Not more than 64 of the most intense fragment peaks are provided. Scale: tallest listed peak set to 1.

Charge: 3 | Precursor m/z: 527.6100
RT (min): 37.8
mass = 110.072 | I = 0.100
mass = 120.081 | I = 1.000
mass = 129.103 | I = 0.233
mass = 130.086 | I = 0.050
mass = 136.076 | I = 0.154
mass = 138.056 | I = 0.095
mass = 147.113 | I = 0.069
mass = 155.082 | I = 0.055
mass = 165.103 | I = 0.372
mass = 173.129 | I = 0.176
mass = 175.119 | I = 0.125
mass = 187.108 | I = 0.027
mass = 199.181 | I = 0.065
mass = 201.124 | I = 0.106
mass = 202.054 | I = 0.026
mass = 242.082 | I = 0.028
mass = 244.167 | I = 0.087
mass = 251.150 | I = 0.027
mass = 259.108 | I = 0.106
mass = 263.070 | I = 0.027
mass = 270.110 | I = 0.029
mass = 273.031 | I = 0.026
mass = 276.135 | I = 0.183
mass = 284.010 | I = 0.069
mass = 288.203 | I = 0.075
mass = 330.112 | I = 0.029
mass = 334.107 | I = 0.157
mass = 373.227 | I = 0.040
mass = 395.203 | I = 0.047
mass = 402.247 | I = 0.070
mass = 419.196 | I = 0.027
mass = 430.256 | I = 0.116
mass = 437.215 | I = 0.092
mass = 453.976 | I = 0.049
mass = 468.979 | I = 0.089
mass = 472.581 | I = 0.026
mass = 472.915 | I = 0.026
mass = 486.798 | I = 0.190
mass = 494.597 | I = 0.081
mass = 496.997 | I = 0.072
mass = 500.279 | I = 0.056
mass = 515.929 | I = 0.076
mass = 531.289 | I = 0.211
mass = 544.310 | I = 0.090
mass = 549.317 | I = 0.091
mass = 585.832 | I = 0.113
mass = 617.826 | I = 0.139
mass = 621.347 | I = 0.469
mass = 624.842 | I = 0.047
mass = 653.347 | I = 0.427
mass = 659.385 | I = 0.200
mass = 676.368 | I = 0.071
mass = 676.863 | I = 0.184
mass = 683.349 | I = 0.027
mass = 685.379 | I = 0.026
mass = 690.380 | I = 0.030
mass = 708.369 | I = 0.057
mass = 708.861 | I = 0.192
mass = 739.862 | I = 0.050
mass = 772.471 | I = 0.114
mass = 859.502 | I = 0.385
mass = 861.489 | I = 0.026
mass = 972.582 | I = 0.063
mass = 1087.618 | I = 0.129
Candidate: FQAM[Oxidation]DISLKENLR [near certain]
PTMs: oxidation on M4
Formula: C68H113N19O22S
Monoisotopic mass: 1579.8028 Da
Precursor mass error: +3.4 ppm
Matched intensity: 64%
Backbone bonds with an ion: 11 of 12
Taxon: Homo sapiens
Precursor neutral mass: 1579.808 Da
Peak assignments: 120.08 imm F | 173.13 internal IS-CO | 175.12 y1 | 201.12 internal IS | 259.11 b2-NH3 | 263.07 internal M[Oxidation]D | 276.14 b2 | 288.20 y2 | 334.11 internal AM[Oxidation]D | 402.25 y3 | 430.26 y7²⁺ | 486.80 y8²⁺ | 531.29 y4 | 544.31 y9²⁺ | 585.83 y10-CH4SO²⁺ | 617.83 y10²⁺ | 621.35 y11-CH4SO²⁺ | 653.35 y11²⁺ | 659.39 y5 | 708.37 y12-H2O²⁺ | 708.86 y12-NH3²⁺ | 772.47 y6 | 859.50 y7 | 972.58 y8 | 1087.62 y9

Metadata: Biological source: Homo sapiens. Protein digestion was performed with trypsin. The peptide ions were fragmented by HCD.